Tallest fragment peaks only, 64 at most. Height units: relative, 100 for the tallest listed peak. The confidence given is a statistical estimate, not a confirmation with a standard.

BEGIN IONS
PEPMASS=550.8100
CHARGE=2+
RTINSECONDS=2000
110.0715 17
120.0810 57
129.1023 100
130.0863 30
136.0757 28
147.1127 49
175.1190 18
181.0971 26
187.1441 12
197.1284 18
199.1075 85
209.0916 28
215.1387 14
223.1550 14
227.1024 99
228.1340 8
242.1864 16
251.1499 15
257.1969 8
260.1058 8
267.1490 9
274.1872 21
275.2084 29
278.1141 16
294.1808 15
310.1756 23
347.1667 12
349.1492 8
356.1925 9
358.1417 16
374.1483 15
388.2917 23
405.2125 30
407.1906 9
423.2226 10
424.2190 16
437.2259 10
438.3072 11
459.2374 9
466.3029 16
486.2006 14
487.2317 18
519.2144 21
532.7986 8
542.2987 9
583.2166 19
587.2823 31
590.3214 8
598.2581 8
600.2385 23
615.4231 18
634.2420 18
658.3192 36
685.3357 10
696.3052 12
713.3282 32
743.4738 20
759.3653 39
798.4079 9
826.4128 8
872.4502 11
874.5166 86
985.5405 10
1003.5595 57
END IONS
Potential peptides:
1. PEMQNILKK	almost certain, 99%
Modifications: none
Monoisotopic mass: 1099.6060 Da
Intensity explained: 58%
Bonds covered: 8 of 8
From protein: Multiple inositol polyphosphate phosphatase 1 (MINPP1, Q9UNW1)
Protein positions: 256-264
Neutral mass: 1099.605 Da
Residues whose order the peaks leave open: none
Assignments:
129.1023 y(1)-H2O
130.0863 y(1)-NH3
147.1127 y(1)
199.1075 a(2)
209.0916 b(2)-H2O
227.1024 b(2)
228.1340 int. NI
242.1864 int. LK
257.1969 y(2)-H2O
260.1058 int. MQ
275.2084 y(2)
356.1925 int. QNI
358.1417 b(3)
374.1483 int. MQN
388.2917 y(3)
486.2006 b(4)
487.2317 int. MQNI
542.2987 parent-NH3++
583.2166 b(5)-NH3
600.2385 b(5)
615.4231 y(5)
685.3357 a(6)
696.3052 b(6)-NH3
713.3282 b(6)
743.4738 y(6)
826.4128 b(7)
874.5166 y(7)
985.5405 y(8)-H2O
1003.5595 y(8)

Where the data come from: The analysed material came from Homo sapiens. Precursor fragmentation: HCD.